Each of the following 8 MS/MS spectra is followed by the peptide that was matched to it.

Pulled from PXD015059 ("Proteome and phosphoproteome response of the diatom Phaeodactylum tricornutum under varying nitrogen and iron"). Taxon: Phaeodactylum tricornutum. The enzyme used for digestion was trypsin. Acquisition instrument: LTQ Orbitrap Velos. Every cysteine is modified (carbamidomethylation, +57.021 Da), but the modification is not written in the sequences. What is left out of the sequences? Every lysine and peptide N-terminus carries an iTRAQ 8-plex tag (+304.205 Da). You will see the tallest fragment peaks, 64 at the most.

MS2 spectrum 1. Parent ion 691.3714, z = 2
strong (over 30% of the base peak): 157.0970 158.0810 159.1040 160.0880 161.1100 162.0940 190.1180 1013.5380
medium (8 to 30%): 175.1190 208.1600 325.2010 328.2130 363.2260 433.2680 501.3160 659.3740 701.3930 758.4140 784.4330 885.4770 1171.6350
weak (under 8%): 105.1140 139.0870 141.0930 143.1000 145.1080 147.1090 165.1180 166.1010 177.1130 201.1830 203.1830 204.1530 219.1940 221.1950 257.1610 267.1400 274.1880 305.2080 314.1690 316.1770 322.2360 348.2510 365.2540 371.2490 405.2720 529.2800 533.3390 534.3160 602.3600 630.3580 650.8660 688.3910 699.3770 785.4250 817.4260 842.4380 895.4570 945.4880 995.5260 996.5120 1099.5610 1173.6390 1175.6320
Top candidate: QTM(+15.99)AEQVVR
Match confidence: 0.90
Modified residues: oxidation on M3 | Explained intensity: 16% | Backbone bonds with an ion: 7 of 8 | Source protein: Biotin carboxylase C-terminal domain-containing protein (PTTT1_LOCUS35139, A0A8J9SAT3) | Order not shown by the fragments: Q6-V7
Peaks accounted for: 175.1190 [y1], 274.1880 [y2], 501.3160 [y4], 630.3580 [y5], 701.3930 [y6], 433.2680 [b1], 534.3160 [b2], 257.1610 [y2-NH3], 784.4330 [y7-CH4SO], 885.4770 [y8-CH4SO], 688.3910 [b4-CH4SO], 945.4880 [b6-CH4SO], 405.2720 [a1], 659.3740 [p-CH4SO 2+]

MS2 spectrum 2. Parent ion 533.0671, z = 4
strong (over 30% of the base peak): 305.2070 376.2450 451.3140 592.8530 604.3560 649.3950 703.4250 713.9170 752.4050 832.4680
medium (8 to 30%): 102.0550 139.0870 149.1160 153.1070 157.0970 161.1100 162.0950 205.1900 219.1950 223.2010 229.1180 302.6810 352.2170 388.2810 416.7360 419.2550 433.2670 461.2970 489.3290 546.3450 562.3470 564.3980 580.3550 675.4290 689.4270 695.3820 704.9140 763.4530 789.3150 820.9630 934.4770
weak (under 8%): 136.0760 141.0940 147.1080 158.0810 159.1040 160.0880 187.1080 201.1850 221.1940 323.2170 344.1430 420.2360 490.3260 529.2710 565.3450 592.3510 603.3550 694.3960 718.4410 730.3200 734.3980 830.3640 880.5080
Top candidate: AIDVELKGDEK
Match confidence: 0.99
Modified residues: only the fixed ones | Explained intensity: 65% | Backbone bonds with an ion: 10 of 10 | Source protein: Tr-type G domain-containing protein (PTTT1_LOCUS10886, A0A8J9X1A3) | Order not shown by the fragments: none
Peaks accounted for: 451.3140 [y1], 580.3550 [y2], 695.3820 [y3], 752.4050 [y4], 592.8530 [y5 2+], 649.3950 [y6 2+], 433.2670 [y6 3+], 713.9170 [y7 2+], 763.4530 [y8 2+], 820.9630 [y9 2+], 376.2450 [b1], 489.3290 [b2], 604.3560 [b3], 703.4250 [b4], 832.4680 [b5], 689.4270 [b7 2+], 562.3470 [y2-H2O], 734.3980 [y4-H2O], 704.9140 [y7-H2O 2+], 675.4290 [a4], 229.1180 [int ID], 344.1430 [int DVE], 490.3260 [int KG], 102.0550 [E immonium]

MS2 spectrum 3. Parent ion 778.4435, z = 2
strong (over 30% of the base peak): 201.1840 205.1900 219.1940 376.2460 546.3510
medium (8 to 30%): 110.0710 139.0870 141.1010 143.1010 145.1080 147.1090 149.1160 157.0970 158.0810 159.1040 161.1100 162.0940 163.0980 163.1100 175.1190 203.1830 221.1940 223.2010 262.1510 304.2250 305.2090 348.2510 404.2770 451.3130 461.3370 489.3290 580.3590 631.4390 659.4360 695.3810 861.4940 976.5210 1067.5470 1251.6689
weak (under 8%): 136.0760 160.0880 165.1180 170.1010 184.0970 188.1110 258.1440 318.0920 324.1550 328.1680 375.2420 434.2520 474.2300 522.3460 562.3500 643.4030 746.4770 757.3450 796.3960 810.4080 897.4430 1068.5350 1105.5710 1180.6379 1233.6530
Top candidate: ALGLSDDEK
Match confidence: 0.99
Modified residues: only the fixed ones | Explained intensity: 41% | Backbone bonds with an ion: 8 of 8 | Source protein: Transketolase-like pyrimidine-binding domain-containing protein (PTTT1_LOCUS10508, A0A8J9SH34) | Order not shown by the fragments: none
Peaks accounted for: 451.3130 [y1], 580.3590 [y2], 695.3810 [y3], 810.4080 [y4], 897.4430 [y5], 1067.5470 [y7], 1180.6379 [y8], 376.2460 [b1], 489.3290 [b2], 546.3510 [b3], 659.4360 [b4], 746.4770 [b5], 861.4940 [b6], 976.5210 [b7], 1105.5710 [b8], 562.3500 [y2-H2O], 348.2510 [a1], 461.3370 [a2], 631.4390 [a4], 258.1440 [int GLS], 318.0920 [int SDD], 305.2090 [tag ion]

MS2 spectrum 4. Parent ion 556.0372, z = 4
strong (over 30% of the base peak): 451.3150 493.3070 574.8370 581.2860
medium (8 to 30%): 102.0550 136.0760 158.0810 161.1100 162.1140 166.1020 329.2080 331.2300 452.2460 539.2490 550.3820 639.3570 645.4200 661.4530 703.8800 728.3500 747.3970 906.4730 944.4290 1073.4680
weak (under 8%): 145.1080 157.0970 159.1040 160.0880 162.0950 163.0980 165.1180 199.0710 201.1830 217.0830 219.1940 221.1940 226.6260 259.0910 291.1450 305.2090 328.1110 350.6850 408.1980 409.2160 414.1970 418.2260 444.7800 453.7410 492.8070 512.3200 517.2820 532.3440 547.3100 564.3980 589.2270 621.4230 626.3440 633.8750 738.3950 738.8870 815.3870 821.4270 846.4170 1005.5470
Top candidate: M(+15.99)EFSEEYPSRPPK
Match confidence: 0.99
Modified residues: oxidation on M1 | Explained intensity: 61% | Backbone bonds with an ion: 10 of 12 | Source protein: UBC core domain-containing protein (PTTT1_LOCUS13898, A0A8J9S299) | Order not shown by the fragments: S9-R10
Peaks accounted for: 451.3150 [y1], 645.4200 [y3], 444.7800 [y5 2+], 493.3070 [y6 2+], 329.2080 [y6 3+], 574.8370 [y7 2+], 639.3570 [y8 2+], 703.8800 [y9 2+], 747.3970 [y10 2+], 452.2460 [b1], 581.2860 [b2], 728.3500 [b3], 815.3870 [b4], 944.4290 [b5], 1073.4680 [b6], 738.3950 [y10-H2O 2+], 738.8870 [y10-NH3 2+], 199.0710 [int SE-H2O], 217.0830 [int SE], 259.0910 [int EE], 102.0550 [E immonium], 136.0760 [Y immonium], 305.2090 [tag ion]

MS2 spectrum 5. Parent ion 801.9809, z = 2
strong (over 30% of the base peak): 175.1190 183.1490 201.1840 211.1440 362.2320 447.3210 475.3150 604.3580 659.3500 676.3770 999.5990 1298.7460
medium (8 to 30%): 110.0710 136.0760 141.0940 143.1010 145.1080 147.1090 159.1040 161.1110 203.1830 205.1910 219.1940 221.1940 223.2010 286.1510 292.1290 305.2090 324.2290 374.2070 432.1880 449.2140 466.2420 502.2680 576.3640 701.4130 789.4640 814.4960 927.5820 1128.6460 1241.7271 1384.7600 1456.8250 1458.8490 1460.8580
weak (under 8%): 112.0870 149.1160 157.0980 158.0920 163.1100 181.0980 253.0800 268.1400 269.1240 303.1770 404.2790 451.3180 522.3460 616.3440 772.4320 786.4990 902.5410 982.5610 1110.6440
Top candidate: GLEPLLPIYQR
Match confidence: 0.99
Modified residues: only the fixed ones | Explained intensity: 66% | Backbone bonds with an ion: 9 of 10 | Source protein: TOG domain-containing protein (PHATRDRAFT_49748, B7GBS0) | Order not shown by the fragments: P7-I8
Peaks accounted for: 175.1190 [y1], 303.1770 [y2], 466.2420 [y3], 676.3770 [y5], 789.4640 [y6], 902.5410 [y7], 999.5990 [y8], 1128.6460 [y9], 1241.7271 [y10], 362.2320 [b1], 475.3150 [b2], 604.3580 [b3], 701.4130 [b4], 814.4960 [b5], 927.5820 [b6], 158.0920 [y1-NH3], 286.1510 [y2-NH3], 449.2140 [y3-NH3], 659.3500 [y5-NH3], 772.4320 [y6-NH3], 982.5610 [y8-NH3], 1110.6440 [y9-H2O], 447.3210 [a2], 576.3640 [a3], 786.4990 [a5], 183.1490 [int PL-CO], 211.1440 [int PL], 292.1290 [int YQ], 324.2290 [int PLL], 374.2070 [int PIY], 502.2680 [int PIYQ], 112.0870 [R-NH3 immonium], 136.0760 [Y immonium]

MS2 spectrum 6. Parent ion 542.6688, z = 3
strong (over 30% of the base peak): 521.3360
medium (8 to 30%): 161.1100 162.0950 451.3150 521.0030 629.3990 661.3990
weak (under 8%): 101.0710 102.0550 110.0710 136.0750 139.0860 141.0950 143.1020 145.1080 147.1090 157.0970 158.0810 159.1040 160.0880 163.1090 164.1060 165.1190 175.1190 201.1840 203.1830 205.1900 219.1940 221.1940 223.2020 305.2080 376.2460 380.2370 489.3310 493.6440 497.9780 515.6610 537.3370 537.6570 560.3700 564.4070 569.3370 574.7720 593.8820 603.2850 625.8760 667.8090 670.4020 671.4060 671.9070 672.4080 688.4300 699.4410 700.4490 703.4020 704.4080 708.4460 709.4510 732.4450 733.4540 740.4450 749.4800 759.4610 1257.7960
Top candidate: ALAQALM(+15.99)KR
Match confidence: 0.90
Modified residues: oxidation on M7 | Explained intensity: 41% | Backbone bonds with an ion: 6 of 8 | Source protein: Uncharacterized protein (PHATRDRAFT_43658, B7FT11) | Order not shown by the fragments: L6-K8
Peaks accounted for: 175.1190 [y1], 569.3370 [y7 2+], 625.8760 [y8 2+], 376.2460 [b1], 489.3310 [b2], 560.3700 [b3], 688.4300 [b4], 759.4610 [b5], 537.3370 [y7-CH4SO 2+], 593.8820 [y8-CH4SO 2+], 671.4060 [b4-NH3], 521.3360 [p-CH4SO 3+], 101.0710 [Q immonium]

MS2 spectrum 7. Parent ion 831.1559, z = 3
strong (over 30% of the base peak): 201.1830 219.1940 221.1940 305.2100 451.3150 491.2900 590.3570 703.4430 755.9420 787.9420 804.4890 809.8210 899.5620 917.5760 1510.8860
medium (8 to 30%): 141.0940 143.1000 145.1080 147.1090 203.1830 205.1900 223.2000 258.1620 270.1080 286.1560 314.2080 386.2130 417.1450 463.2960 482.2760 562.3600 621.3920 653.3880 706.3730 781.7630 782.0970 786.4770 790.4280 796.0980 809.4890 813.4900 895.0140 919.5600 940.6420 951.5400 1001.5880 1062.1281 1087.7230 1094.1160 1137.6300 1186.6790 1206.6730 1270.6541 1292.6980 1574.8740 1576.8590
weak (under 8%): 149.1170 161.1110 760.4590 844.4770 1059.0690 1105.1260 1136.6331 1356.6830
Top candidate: WVLTIPGDM(+15.99)AFGKK
Match confidence: 0.99
Modified residues: oxidation on M9 | Explained intensity: 59% | Backbone bonds with an ion: 9 of 13 | Source protein: peptidylprolyl isomerase (PHATRDRAFT_12411, B7FZL3) | Order not shown by the fragments: P6-D8, M9-A10, G12-K13
Peaks accounted for: 451.3150 [y1], 940.6420 [y3], 1087.7230 [y4], 653.3880 [y6 2+], 1574.8740 [y9], 787.9420 [y9 2+], 844.4770 [y10 2+], 895.0140 [y11 2+], 951.5400 [y12 2+], 491.2900 [b1], 590.3570 [b2], 703.4430 [b3], 804.4890 [b4], 917.5760 [b5], 1186.6790 [b8], 621.3920 [y6-CH4SO 2+], 1510.8860 [y9-CH4SO], 755.9420 [y9-CH4SO 2+], 786.4770 [b4-H2O], 899.5620 [b5-H2O], 463.2960 [a1], 562.3600 [a2], 809.8210 [p-CH4SO 3+], 270.1080 [int PGD], 314.2080 [int VLT], 417.1450 [int PGDM(+15.99)], 305.2100 [tag ion]

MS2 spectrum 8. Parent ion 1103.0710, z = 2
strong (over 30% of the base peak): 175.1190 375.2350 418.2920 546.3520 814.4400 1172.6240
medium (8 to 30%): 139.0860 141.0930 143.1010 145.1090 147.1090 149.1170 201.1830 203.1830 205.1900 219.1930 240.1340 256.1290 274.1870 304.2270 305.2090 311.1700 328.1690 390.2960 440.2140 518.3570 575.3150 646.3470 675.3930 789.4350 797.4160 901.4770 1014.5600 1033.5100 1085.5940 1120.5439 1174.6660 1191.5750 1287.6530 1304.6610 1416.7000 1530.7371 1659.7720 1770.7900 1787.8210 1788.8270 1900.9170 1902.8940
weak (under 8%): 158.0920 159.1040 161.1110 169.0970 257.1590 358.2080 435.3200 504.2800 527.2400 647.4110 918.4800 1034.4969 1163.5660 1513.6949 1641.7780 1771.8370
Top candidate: LQENEDSALSPAAAETVR
Match confidence: 0.99
Modified residues: only the fixed ones | Explained intensity: 75% | Backbone bonds with an ion: 16 of 17 | Source protein: Uncharacterized protein (PTTT1_LOCUS2237, A0A8J9SDF0) | Order not shown by the fragments: P11-A12
Peaks accounted for: 175.1190 [y1], 274.1870 [y2], 375.2350 [y3], 504.2800 [y4], 575.3150 [y5], 646.3470 [y6], 814.4400 [y8], 901.4770 [y9], 1014.5600 [y10], 1085.5940 [y11], 1172.6240 [y12], 1287.6530 [y13], 1416.7000 [y14], 1530.7371 [y15], 1659.7720 [y16], 1787.8210 [y17], 418.2920 [b1], 546.3520 [b2], 675.3930 [b3], 789.4350 [b4], 918.4800 [b5], 1033.5100 [b6], 1120.5439 [b7], 1191.5750 [b8], 1304.6610 [b9], 158.0920 [y1-NH3], 257.1590 [y2-NH3], 358.2080 [y3-NH3], 797.4160 [y8-NH3], 1513.6949 [y15-NH3], 1641.7780 [y16-H2O], 1770.7900 [y17-NH3], 390.2960 [a1], 518.3570 [a2], 647.4110 [a3], 169.0970 [int PA], 240.1340 [int PAA], 256.1290 [int SPA], 311.1700 [int PAAA], 440.2140 [int PAAAE], 1788.8270 [y17 isotope]